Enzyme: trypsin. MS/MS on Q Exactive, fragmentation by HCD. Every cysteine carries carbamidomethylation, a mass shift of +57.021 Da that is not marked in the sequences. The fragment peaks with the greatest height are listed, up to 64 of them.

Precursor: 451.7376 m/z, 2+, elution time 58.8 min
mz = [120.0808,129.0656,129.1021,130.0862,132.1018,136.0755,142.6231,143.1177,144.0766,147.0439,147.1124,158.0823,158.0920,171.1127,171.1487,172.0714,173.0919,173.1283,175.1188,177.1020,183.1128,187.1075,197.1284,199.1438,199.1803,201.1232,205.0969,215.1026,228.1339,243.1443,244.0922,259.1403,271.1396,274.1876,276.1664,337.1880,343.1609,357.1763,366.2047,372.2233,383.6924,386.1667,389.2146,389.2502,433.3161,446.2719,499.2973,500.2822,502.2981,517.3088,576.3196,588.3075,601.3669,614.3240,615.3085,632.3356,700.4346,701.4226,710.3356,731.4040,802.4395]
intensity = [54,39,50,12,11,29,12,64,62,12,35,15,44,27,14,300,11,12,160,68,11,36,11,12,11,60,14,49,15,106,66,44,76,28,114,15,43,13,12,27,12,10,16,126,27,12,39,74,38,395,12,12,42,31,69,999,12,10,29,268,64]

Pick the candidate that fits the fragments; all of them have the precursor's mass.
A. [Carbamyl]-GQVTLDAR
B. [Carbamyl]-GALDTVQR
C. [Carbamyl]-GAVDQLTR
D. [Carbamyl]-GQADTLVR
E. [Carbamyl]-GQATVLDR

C.

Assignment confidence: probable
Explained peaks: 143.1177 int. AV-CO; 144.0766 a2; 158.0920 y1-NH3; 171.1127 int. AV; 172.0714 b2; 175.1188 y1; 187.1075 int. VD-CO; 215.1026 int. VD; 243.1443 a3; 244.0922 int. DQ; 259.1403 y2-NH3; 271.1396 b3; 276.1664 y2; 343.1609 int. VDQ; 357.1763 int. DQL; 366.2047 y6^2; 372.2233 y3-NH3; 386.1667 b4; 389.2502 y3; 499.2973 y4-H2O; 500.2822 y4-NH3; 517.3088 y4; 614.3240 y5-H2O; 615.3085 y5-NH3; 632.3356 y5; 731.4040 y6; 802.4395 y7